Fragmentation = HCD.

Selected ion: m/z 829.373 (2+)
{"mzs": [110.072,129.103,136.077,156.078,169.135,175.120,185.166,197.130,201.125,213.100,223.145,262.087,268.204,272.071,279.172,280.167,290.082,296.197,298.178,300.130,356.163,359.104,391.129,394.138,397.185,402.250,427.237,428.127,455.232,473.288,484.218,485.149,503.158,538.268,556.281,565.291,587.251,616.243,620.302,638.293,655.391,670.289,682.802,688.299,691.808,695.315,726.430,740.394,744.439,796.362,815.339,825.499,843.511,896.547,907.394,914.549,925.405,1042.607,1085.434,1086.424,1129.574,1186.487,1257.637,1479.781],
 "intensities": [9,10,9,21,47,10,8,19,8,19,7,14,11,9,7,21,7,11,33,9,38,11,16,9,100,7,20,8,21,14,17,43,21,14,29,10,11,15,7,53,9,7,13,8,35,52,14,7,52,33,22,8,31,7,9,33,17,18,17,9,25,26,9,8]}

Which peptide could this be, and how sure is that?
QFPVTC[Carbamidomethyl]ETGPGSPSGH (very high, 99%)

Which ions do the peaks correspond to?
156.078: y(1)
213.100: y(2)
300.130: y(3)
397.185: y(4)
484.218: y(5)
638.293: y(7)
695.315: y(8)
796.362: y(9)
925.405: y(10)
1085.434: y(11)
1186.487: y(12)
691.808: y(14)++
907.394: y(10)-H2O
682.802: y(14)-H2O++
356.163: b(3)-NH3
455.232: b(4)-NH3
556.281: b(5)-NH3
169.135: internal-PV-CO
197.130: internal-PV
201.125: internal-VT
262.087: internal-TC[Carbamidomethyl]
272.071: internal-C[Carbamidomethyl]E-H2O
280.167: internal-PVT-H2O
290.082: internal-C[Carbamidomethyl]E
298.178: internal-PVT
391.129: internal-TC[Carbamidomethyl]E
587.251: internal-PVTC[Carbamidomethyl]E
688.299: internal-PVTC[Carbamidomethyl]ET
110.072: immonium H